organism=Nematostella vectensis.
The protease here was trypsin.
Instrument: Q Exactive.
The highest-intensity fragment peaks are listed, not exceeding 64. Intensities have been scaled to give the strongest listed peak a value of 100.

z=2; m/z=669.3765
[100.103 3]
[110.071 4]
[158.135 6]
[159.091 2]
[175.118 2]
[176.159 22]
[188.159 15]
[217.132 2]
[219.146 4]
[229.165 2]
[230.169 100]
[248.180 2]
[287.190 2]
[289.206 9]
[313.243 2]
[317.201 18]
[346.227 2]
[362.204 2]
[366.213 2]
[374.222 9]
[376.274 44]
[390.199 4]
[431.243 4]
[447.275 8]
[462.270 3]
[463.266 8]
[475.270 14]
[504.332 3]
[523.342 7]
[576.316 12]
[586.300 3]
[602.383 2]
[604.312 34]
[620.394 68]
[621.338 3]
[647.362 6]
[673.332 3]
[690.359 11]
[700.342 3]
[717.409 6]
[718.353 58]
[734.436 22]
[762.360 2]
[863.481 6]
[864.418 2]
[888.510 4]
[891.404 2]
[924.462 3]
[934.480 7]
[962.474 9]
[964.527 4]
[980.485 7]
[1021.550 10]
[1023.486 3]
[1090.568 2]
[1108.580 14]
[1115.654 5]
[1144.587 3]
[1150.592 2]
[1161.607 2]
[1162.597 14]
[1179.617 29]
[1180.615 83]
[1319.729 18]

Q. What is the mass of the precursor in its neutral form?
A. It is 1336.738 Da, since (m/z − 1.00728) × 2 gives that value.

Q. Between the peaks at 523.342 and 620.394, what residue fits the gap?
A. Measured gap 97.052 versus residue mass 97.053: a match to proline (P).

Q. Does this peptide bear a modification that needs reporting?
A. Yes, as follows: a TMT 6/10/11-plex tag on the N-terminus and a TMT 6/10/11-plex tag on K8.

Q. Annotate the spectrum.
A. y1 = 376.27; y2 = 523.34; y3 = 620.39; y4 = 734.44; y5 = 863.48; y6 = 964.53; y7 = 1021.55; b1 = 317.20; b2 = 374.22; b3 = 475.27; b4 = 604.31; b5 = 718.35; b7 = 962.47; y3-H2O = 602.38; y4-NH3 = 717.41; b4-H2O = 586.30; b5-H2O = 700.34; a1 = 289.21; a2 = 346.23; a3 = 447.28; a4 = 576.32; a5 = 690.36; a7 = 934.48; whole tag = 230.17

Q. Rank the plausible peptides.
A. [TMT6plex]-SGTENPFK[TMT6plex]
Match probability: 0.99
Not ruled out: none close

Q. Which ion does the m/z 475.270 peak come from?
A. m/z 475.270 is assigned as b3, that is, the first 3 residues (SGT), charge 1+.

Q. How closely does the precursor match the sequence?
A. Calculated m/z 669.3769 implies an error of -0.6 ppm.

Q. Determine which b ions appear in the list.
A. b1, b2, b3, b4, b5 and b7.

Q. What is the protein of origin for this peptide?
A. Reticulon-like protein (NEMVEDRAFT_v1g139520, A7SZV0), residues 65 to 72.